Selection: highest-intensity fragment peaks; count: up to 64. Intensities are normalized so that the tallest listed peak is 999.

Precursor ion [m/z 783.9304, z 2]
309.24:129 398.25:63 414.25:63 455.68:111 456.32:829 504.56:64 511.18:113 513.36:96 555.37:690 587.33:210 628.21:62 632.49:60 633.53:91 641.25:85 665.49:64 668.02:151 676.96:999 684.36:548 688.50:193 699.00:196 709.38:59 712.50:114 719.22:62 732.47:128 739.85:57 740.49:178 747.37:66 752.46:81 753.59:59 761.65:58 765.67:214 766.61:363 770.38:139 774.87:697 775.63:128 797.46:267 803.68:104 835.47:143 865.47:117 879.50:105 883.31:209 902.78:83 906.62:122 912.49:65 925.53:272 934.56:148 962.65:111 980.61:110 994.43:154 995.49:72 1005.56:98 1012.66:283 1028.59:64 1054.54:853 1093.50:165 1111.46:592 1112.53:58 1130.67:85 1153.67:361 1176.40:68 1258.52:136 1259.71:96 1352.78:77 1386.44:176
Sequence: LTAQVEQLEVFQR[Label:13C(6)]
ID confidence: very strong, 99%
Calculated monoisotopic mass: 1565.8509 Da
Mass error: -3.0 ppm
Share of listed intensity explained: 64%
Bond coverage: 10 of 12
Protein's organism: Mus musculus
Assignments: 309.24 = y2, 414.25 = b4, 456.32 = y3, 513.36 = b5, 555.37 = y4, 632.49 = y10-H2O(2+), 641.25 = y10(2+), 668.02 = y11-H2O(2+), 676.96 = y11(2+), 684.36 = y5, 752.46 = b7-H2O, 770.38 = b7, 774.87 = precursor-H2O(2+), 797.46 = y6, 865.47 = b8-H2O, 925.53 = y7, 994.43 = b9-H2O, 1012.66 = b9, 1054.54 = y8, 1093.50 = b10-H2O, 1111.46 = b10, 1112.53 = b10 13C, 1153.67 = y9, 1258.52 = b11, 1259.71 = b11 13C, 1352.78 = y11

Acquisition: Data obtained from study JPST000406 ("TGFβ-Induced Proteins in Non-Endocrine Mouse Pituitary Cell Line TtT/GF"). Sample organism: Mus musculus. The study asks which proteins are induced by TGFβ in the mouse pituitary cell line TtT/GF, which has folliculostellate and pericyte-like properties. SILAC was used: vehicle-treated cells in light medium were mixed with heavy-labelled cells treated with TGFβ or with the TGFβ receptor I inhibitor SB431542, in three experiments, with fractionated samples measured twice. Experimental condition: strain: TtT/GF; material: cultured cells; silac mix: vehicle (light) and SB431542 TGFβ receptor I inhibitor (heavy); fraction: fraction 4. The digestion used trypsin. Run on LTQ Orbitrap. Fragment masses are of low resolution, good to about 0.5 m/z.